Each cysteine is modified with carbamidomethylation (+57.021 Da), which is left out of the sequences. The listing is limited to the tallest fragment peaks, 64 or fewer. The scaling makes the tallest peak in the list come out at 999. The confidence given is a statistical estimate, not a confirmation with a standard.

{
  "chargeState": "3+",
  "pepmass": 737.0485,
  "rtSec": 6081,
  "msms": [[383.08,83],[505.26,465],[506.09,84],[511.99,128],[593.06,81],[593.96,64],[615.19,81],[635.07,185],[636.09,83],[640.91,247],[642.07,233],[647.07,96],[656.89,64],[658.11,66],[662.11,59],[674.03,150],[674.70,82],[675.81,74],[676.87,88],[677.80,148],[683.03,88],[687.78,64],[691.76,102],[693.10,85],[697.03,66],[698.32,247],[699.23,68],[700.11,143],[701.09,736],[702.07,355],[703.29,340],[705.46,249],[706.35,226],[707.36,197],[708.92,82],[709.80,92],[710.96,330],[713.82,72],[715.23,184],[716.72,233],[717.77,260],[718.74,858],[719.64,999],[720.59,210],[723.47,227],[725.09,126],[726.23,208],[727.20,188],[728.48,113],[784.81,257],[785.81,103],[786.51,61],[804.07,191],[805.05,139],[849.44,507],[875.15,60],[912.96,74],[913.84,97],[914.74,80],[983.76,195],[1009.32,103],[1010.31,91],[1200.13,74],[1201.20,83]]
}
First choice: (-17.03)-QSIAEEYPGLEPVLDDLLPK, 0.90
Mods: cyclisation to pyroglutamate on the N-terminus
Elemental formula: C101H157N21O34
Monoisotopic mass: 2208.1202 Da
Precursor error: +1.6 ppm
Explained intensity: 14%
Backbone bonds with an ion: 5 of 19
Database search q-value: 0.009
Precursor neutral mass: 2208.124 Da
Labelled peaks:
383.08: b4
505.26: y9^2+
784.81: y14^2+
786.51: b7-H2O
849.44: y15^2+
913.84: y16^2+
983.76: b18^2+

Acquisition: The peptides result from digestion with trypsin. Ion dissociation was performed by CID. Fragment m/z values are accurate only to about 0.5.